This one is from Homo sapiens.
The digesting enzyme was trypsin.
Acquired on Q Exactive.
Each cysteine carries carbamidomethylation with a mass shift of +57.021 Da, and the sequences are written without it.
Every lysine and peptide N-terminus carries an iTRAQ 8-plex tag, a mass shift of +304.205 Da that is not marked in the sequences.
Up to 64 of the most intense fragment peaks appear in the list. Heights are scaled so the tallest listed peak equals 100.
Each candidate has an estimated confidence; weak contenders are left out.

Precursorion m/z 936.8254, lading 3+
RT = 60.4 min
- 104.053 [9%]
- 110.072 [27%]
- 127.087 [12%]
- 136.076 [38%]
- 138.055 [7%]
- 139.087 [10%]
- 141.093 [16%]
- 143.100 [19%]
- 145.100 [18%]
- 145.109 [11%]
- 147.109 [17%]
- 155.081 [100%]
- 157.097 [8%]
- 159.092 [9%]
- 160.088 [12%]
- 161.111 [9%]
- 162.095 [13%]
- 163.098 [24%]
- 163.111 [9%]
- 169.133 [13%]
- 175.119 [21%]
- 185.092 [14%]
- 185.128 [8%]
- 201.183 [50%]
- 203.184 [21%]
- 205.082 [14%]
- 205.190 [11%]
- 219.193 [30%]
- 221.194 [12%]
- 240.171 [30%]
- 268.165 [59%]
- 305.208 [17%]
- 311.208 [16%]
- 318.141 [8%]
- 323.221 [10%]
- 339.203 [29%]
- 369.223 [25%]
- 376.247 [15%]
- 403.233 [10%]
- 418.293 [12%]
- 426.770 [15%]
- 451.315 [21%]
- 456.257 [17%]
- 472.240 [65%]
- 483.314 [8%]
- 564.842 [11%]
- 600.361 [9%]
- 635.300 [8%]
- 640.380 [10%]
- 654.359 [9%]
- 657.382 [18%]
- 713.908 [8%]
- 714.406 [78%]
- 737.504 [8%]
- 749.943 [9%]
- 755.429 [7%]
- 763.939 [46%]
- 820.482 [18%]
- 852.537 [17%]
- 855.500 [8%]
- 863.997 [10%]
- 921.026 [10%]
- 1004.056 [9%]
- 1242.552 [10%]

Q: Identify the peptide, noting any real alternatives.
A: KDLYANNVLSGGTTMYPGIAD, 99%

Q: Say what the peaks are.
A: 104.05 immonium M | 136.08 immonium Y | 205.08 y2 | 268.17 int. PGI | 318.14 int. YPG | 339.20 int. PGIA | 426.77 b2++ | 472.24 y5 | 483.31 b3++ | 564.84 b4++ | 600.36 b5++ | 635.30 y6 | 657.38 b6++ | 714.41 b7++ | 737.50 b1 | 755.43 b8-NH3++ | 763.94 b8++ | 820.48 b9++ | 852.54 b2 | 855.50 b10-NH3++ | 864.00 b10++ | 921.03 b12++

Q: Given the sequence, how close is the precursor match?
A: The calculated value is m/z 936.8281, and the resulting error is -2.9 ppm.

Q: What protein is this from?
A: Actin, aortic smooth muscle (ACTA2, P62736), residues 293 to 313; number of other genes with the same peptide: 2.

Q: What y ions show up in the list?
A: y2, y5 and y6.